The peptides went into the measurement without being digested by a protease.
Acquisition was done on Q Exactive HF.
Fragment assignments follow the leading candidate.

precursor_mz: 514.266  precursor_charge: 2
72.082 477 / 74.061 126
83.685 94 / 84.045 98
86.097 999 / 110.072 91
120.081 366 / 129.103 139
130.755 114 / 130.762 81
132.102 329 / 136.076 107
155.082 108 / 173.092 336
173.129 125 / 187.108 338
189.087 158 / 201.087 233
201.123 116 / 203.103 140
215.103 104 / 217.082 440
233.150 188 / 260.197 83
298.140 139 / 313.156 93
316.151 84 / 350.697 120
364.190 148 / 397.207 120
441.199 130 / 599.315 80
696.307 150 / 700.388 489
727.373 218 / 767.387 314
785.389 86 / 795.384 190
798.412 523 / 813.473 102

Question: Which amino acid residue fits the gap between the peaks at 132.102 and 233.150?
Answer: The spacing of 101.048 matches threonine (T), whose residue mass is 101.048.

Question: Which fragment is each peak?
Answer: {"y1": 132.102, "y2": 233.150, "b2": 201.087, "b6": 696.307, "b7": 795.384, "a2": 173.092, "a7": 767.387, "immonium V": 72.082, "immonium T": 74.061, "immonium E-H2O": 84.045, "immonium L/I": 86.097, "immonium H": 110.072}

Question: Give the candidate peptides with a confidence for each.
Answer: AEMLHNVTL
Certainty: firm, 98%
Other contenders: nothing close